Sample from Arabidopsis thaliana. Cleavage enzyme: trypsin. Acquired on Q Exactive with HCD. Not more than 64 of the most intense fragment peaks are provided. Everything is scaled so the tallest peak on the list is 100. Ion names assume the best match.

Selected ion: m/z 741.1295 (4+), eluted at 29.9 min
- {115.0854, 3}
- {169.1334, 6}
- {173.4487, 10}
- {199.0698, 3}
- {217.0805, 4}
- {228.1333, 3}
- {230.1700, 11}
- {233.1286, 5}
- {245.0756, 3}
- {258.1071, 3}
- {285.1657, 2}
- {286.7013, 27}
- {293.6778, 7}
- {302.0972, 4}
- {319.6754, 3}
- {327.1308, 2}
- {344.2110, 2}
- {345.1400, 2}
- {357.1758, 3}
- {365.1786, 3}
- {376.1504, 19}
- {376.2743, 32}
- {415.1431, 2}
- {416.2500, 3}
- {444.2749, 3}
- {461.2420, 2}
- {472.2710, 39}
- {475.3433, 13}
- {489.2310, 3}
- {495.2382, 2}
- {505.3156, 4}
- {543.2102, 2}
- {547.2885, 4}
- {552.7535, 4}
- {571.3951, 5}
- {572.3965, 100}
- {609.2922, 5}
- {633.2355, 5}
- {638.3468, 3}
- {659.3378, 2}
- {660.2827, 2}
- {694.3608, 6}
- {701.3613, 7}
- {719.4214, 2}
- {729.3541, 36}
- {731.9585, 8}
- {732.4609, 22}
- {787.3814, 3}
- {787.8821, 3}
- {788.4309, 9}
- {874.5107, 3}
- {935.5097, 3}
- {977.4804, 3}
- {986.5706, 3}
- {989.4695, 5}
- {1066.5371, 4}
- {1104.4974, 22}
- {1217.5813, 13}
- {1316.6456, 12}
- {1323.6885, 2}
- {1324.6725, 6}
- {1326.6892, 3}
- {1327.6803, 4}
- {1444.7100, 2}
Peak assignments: 572.40: y3, 472.27: b3, 729.35: b5, 376.27: y1, 286.70: y3(2+), 1104.50: b8, 376.15: int PYD, 475.34: y2, 1217.58: b9, 1316.65: b10, 230.17: tag ion, 701.36: a5, 989.47: b7, 633.24: int PC[Carbamidomethyl]PYD, 302.10: int DEG, 217.08: int ES, 444.27: a3, 489.23: int PYDI, 258.11: int QE, 228.13: int VQ, 986.57: y7, 245.08: int DE, 199.07: int ES-18, 357.18: int VQE, 344.21: b2, 327.13: int QES-18, 1444.71: b11, 345.14: int QES
Ranked matches: {"[TMT6plex]-GGQPC[Carbamidomethyl]PYDIVQESSEVDEGIPVK[TMT6plex]": 0.99}
Modifications: a TMT 6/10/11-plex tag on the N-terminus, carbamidomethylation on C5 and a TMT 6/10/11-plex tag on K23
Elemental formula: C123[13C]8H207N29[15N]2O44S
Calculated monoisotopic mass: 2960.4843 Da
Precursor error: +1.6 ppm
Share of listed intensity explained: 71%
Backbone bonds with an ion: 12 of 22
Observed mass: 2960.489 Da